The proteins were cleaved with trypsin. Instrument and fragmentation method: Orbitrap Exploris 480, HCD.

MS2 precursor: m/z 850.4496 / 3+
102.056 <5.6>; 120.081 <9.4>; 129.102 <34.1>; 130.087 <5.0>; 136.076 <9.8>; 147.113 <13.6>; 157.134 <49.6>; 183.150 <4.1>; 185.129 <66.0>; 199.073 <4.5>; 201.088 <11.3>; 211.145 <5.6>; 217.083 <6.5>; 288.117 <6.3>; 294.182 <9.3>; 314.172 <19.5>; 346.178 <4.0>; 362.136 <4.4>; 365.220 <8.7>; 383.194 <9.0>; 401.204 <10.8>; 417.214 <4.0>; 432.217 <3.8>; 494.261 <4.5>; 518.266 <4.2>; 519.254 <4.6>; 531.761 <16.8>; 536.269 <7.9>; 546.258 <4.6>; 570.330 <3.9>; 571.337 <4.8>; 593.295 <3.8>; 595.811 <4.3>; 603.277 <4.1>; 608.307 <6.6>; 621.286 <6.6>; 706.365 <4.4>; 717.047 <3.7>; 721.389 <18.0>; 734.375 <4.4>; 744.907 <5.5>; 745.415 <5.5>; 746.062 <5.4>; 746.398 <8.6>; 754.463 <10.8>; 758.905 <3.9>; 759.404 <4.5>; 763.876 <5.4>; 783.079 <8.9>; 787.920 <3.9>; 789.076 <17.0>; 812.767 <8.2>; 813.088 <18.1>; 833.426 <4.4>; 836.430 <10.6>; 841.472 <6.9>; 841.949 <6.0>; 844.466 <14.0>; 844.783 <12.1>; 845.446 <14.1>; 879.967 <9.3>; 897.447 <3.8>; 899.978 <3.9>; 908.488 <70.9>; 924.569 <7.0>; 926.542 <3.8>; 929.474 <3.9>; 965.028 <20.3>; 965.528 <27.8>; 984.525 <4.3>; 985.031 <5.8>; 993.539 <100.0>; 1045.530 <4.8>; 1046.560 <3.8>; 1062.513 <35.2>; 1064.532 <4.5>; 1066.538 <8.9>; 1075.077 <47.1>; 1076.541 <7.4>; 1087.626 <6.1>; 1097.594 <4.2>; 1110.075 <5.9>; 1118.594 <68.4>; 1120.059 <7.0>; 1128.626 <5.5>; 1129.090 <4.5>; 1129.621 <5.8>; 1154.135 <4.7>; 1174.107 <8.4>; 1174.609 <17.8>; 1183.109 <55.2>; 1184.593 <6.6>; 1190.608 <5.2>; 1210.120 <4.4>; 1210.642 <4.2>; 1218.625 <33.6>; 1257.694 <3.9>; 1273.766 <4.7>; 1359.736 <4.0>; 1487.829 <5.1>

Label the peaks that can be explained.
y1 +K = 147.113; y2 +F = 294.182; y3 +A = 365.220; y4 +E = 494.261; y5 +N = 608.307; y6 +I = 721.389; y9 +PED = 1062.513; y9^2 = 531.761; y10 +K = 1190.608; y10^2 = 595.811; y13^2 +RVE = 787.920; y14^2 +L = 844.466; y15^2 +A = 879.967; y16^2 +G = 908.488; y17^2 +I = 965.028; y18^2 +G = 993.539; y19^2 +Y = 1075.077; y20^2 +S = 1118.594; y20^3 = 746.062; y21^2 +E = 1183.109; y21^3 = 789.076; y22^2 +A = 1218.625; b2 +LA = 185.129; b3 +E = 314.172; b4 +S = 401.204; b6 +YG = 621.286; b7 +I = 734.375; b13 = 1359.736; b14 +K = 1487.829; y1-H2O = 129.102; y1-NH3 = 130.087; y16-NH3^2 = 899.978; y18-H2O^2 = 984.525; y18-NH3^2 = 985.031; y20-NH3^2 = 1110.075; y21-H2O^2 = 1174.107; y21-NH3^2 = 1174.609; y22-NH3^2 = 1210.120; b4-H2O = 383.194; b5-H2O = 546.258; b6-H2O = 603.277; b21-NH3^2 = 1120.059; a2 = 157.134; a6 = 593.295; parent-NH3^3 = 844.783; internal ES-H2O = 199.073; internal AE = 201.088; internal ES = 217.083; E immonium = 102.056; F immonium = 120.081; Y immonium = 136.076; y20^3+i = 746.398; y17^2+i = 965.528

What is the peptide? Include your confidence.
* LAESYGIGALRVEKPEDINEAFK | very strong